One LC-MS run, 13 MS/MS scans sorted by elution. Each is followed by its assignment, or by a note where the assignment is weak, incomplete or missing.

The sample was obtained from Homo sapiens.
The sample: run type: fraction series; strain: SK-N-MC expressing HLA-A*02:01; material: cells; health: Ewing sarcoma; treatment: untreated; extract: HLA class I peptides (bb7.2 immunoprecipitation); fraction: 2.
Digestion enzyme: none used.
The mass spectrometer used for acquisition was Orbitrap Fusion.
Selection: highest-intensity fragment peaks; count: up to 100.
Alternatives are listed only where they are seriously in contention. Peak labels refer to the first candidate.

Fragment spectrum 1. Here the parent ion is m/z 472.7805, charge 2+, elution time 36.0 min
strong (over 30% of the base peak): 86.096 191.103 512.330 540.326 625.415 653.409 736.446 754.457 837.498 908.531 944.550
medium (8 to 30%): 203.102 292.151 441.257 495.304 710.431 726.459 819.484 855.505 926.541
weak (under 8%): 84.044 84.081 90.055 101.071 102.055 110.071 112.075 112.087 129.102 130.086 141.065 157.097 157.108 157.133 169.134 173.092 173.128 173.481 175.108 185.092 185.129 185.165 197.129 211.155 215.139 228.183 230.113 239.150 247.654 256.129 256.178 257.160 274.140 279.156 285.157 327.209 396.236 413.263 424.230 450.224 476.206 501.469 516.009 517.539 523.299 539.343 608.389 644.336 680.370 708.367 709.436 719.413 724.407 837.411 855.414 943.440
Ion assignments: 90.055 is y1, 191.103 is y2, 292.151 is y3, 256.178 is b2, 441.257 is b5, 540.326 is b6, 653.409 is b7, 754.457 is b8, 855.505 is b9, 173.092 is y2-H2O, 274.140 is y3-H2O, 239.150 is b2-NH3, 424.230 is b5-NH3, 523.299 is b6-NH3, 736.446 is b8-H2O, 837.498 is b9-H2O, 228.183 is a2, 413.263 is a5, 512.330 is a6, 625.415 is a7, 726.459 is a8, 944.550 is precursor, 129.102 is internal-GV-CO, 157.097 is internal-GV, 175.108 is internal-TT-CO, 185.092 is internal-TT-H2O, 197.129 is internal-IT-H2O, 203.102 is internal-TT, 215.139 is internal-IT, 285.157 is internal-VAGG, 86.096 is imm(L/I), 112.087 is imm(R-NH3)
First choice: RVAGGVITTA
Estimated confidence: 0.99

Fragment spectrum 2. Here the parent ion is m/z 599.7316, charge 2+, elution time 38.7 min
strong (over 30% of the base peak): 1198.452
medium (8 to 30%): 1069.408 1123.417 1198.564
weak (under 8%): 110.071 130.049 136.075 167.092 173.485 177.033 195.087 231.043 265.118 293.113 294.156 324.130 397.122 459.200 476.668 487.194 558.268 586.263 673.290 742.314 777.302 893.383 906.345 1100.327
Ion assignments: -
First choice: none found

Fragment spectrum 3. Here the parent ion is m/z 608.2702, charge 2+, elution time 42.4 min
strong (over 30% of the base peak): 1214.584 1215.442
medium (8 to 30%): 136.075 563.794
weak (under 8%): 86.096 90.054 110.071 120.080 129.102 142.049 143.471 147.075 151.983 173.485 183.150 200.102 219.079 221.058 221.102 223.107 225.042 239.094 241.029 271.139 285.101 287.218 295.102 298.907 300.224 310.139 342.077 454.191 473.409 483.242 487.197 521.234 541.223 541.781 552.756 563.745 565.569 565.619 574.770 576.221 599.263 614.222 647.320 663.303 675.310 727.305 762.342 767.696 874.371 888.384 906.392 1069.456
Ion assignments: -
First choice: no peptide assigned

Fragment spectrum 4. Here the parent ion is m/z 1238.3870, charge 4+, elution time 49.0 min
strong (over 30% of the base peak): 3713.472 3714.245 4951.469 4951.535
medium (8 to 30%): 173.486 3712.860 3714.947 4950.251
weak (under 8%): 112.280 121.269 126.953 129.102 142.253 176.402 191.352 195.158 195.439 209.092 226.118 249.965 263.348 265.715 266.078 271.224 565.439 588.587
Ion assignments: -
First choice: none found

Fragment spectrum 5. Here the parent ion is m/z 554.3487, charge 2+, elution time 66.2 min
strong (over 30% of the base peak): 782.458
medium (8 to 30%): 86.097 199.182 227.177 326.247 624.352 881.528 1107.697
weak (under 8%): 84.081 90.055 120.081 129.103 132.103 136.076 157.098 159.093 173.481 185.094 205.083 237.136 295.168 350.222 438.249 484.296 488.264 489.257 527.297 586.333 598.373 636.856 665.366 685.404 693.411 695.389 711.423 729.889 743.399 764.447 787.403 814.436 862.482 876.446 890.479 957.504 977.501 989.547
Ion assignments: 90.055 is y1, 598.373 is y6, 685.404 is y7, 782.458 is y8, 881.528 is y9, 227.177 is b2, 326.247 is b3, 484.296 is y5-NH3, 764.447 is y8-H2O, 199.182 is a2, 1107.697 is precursor, 157.098 is internal-PS-CO, 185.094 is internal-PS, 438.249 is internal-PSPR, 86.097 is imm(L/I)
First choice: LLVPSPRLAAA
Estimated confidence: 0.98

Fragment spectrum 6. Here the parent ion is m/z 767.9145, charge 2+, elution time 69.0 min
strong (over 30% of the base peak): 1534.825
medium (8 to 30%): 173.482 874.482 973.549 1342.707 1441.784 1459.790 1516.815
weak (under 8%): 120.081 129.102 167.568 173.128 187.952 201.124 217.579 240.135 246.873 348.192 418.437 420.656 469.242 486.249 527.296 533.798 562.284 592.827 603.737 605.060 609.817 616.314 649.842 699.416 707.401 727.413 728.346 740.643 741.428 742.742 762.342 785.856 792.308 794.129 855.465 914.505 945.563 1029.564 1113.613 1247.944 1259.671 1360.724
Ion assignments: 562.284 is y7, 527.296 is b5, 727.413 is b7, 874.482 is b8, 973.549 is b9, 1259.671 is b13, 1360.724 is b14, 1459.790 is b15, 1113.613 is b11-H2O, 592.827 is b12-H2O++, 1342.707 is b14-H2O, 1441.784 is b15-H2O, 699.416 is a7, 1534.825 is precursor, 348.192 is internal-TVF, 120.081 is imm(F)
First choice: RLAADTVFVGTAGTVG
Estimated confidence: 0.90

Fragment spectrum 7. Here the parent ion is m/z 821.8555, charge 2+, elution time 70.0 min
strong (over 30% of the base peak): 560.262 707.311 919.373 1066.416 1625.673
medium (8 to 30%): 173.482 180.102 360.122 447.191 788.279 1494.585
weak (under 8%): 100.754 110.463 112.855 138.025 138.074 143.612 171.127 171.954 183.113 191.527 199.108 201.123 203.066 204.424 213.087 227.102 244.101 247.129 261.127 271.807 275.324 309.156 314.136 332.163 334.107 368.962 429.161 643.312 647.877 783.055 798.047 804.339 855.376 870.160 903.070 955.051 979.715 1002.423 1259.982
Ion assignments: -
First choice: no confident match

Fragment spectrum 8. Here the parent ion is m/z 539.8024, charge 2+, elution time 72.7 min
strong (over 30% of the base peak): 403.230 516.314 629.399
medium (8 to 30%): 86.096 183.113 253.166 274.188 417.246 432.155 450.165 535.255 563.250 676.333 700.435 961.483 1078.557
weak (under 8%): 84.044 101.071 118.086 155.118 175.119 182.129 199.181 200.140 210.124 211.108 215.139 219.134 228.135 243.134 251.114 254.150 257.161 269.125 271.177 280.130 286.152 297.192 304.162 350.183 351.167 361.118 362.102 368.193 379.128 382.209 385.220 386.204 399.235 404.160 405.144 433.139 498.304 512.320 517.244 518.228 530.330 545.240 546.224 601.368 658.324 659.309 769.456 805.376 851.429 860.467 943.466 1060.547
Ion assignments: -
First choice: no reliable match

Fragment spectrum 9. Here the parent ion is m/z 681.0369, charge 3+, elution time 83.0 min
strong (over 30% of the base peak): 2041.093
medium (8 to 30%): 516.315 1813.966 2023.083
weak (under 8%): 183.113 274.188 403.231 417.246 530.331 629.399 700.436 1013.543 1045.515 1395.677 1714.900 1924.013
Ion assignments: -
First choice: unidentified

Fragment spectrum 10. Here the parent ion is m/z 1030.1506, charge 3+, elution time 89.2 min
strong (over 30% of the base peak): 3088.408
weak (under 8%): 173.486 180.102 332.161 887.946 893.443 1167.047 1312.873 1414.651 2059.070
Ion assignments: -
First choice: unassigned

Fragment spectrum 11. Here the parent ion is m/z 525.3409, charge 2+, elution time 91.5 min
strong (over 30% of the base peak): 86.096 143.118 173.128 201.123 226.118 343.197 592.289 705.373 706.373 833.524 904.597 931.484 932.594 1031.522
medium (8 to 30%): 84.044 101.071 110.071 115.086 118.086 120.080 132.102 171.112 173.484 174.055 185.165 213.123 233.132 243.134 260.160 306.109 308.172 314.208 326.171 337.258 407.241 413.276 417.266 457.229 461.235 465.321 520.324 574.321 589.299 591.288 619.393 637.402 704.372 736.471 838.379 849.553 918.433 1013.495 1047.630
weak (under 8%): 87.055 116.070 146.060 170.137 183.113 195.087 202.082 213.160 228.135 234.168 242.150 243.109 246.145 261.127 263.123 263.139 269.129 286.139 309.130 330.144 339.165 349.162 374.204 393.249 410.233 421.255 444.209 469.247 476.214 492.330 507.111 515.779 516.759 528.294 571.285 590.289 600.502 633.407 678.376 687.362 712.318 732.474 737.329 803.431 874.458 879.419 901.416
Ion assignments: 118.086 is y1, 637.402 is y6, 736.471 is y7, 849.553 is y8, 201.123 is b2, 314.208 is b3, 413.276 is b4, 833.524 is b8, 417.266 is b8++, 932.594 is b9, 183.113 is b2-H2O, 173.128 is a2, 904.597 is a9, 308.172 is internal-IGH, 407.241 is internal-VIGH, 421.255 is internal-IGHL, 86.096 is imm(L/I), 110.071 is imm(H)
First choice: SLLVIGHLVV
Estimated confidence: 0.90

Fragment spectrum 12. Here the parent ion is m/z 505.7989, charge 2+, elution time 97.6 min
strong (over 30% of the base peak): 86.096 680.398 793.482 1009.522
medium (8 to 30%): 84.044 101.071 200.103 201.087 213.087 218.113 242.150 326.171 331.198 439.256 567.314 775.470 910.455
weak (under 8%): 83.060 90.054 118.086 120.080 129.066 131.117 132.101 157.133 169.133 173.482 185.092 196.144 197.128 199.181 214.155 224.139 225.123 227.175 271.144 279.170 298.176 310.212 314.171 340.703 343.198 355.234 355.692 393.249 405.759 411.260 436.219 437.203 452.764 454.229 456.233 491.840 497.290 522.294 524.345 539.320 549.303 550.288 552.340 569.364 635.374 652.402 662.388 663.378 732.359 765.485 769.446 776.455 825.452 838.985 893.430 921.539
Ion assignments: 90.054 is y1, 218.113 is y2, 331.198 is y3, 769.446 is y7, 242.150 is b2, 454.229 is b4, 567.314 is b5, 680.398 is b6, 793.482 is b7, 921.539 is b8, 200.103 is y2-H2O, 201.087 is y2-NH3, 314.171 is y3-NH3, 224.139 is b2-H2O, 225.123 is b2-NH3, 436.219 is b4-H2O, 437.203 is b4-NH3, 549.303 is b5-H2O, 550.288 is b5-NH3, 662.388 is b6-H2O, 775.470 is b7-H2O, 776.455 is b7-NH3, 101.071 is a1, 214.155 is a2, 539.320 is a5, 652.402 is a6, 765.485 is a7, 185.092 is internal-PD-CO, 199.181 is internal-LL-CO, 213.087 is internal-PD, 227.175 is internal-LL, 326.171 is internal-LPD, 355.234 is internal-LLQ, 439.256 is internal-LPDL, 552.340 is internal-PDLLL, 84.044 is imm(Q-NH3), 86.096 is imm(L/I)
First choice: QLPDLLLQA
Estimated confidence: 0.95

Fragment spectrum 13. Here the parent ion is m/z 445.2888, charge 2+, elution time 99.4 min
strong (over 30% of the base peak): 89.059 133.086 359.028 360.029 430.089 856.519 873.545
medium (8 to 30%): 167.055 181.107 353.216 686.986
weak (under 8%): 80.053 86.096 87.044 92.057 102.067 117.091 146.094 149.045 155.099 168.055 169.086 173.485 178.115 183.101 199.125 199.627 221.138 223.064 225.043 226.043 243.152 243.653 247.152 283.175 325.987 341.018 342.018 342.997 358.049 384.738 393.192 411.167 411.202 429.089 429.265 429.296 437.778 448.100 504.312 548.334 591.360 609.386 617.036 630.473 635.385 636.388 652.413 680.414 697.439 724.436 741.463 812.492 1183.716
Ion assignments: -
First choice: unassigned